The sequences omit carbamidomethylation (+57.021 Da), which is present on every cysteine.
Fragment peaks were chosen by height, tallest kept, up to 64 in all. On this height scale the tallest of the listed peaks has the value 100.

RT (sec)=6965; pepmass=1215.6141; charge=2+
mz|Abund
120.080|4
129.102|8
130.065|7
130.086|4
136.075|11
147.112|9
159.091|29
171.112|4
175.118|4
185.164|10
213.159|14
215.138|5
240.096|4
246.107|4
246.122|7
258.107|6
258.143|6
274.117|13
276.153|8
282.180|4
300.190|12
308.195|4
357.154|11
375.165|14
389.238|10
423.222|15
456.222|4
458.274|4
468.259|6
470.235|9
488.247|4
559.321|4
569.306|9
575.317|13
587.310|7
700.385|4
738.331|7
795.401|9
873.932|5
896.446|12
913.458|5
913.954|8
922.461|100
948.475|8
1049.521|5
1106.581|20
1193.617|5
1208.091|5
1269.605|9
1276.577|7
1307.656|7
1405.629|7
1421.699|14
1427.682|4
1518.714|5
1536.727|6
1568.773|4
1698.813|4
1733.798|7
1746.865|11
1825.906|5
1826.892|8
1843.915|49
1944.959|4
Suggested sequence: LVSWTPPLDNGGSPITGYWLEK
Confidence in the match: almost certain
Next best: none found
Mods: none
Elemental formula: C114H168N26O33
Theoretical neutral mass: 2429.2267 Da
Explained intensity: 80%
Cleavages seen: 16 of 21
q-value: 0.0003
Protein match: Titin (Ttn, A2ASS6)
Position in protein: 17405-17426
Precursor neutral mass: 2429.214 Da
Termini: one end was not made by the enzyme
Labelled peaks:
mz,ion
922.461,y(17)++
1843.915,y(17)
159.091,imm. W
1106.581,y(9)
423.222,internal PPLD
213.159,b(2)
1421.699,b(14)
375.165,internal SWT
575.317,y(4)
274.117,internal SW
896.446,y(7)
300.190,b(3)
1746.865,y(16)
136.075,imm. Y
357.154,internal SWT-H2O
185.164,a(2)
389.238,y(3)
147.112,y(1)
569.306,b(5)-H2O
795.401,y(6)
276.153,y(2)
129.102,y(1)-H2O
913.954,y(17)-NH3++
1826.892,y(17)-NH3
587.310,b(5)
246.122,internal SW-CO
1307.656,y(12)
1536.727,y(14)
258.143,y(2)-H2O
468.259,b(4)-H2O
873.932,y(16)++
1193.617,y(10)
215.138,internal IT
1518.714,y(14)-H2O
1825.906,y(17)-H2O
913.458,y(17)-H2O++
1944.959,y(18)
130.086,y(1)-NH3
282.180,b(3)-H2O
308.195,internal PPL
559.321,a(5)

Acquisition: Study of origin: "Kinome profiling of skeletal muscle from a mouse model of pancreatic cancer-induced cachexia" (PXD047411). The sample was sourced from Mus musculus. Sample details: strain: C57BL/6J; material: quadriceps muscle; extract: multiplexed kinase inhibitor bead enrichment. The protein sample was treated with trypsin for digestion. Instrument: Q Exactive HF, HCD.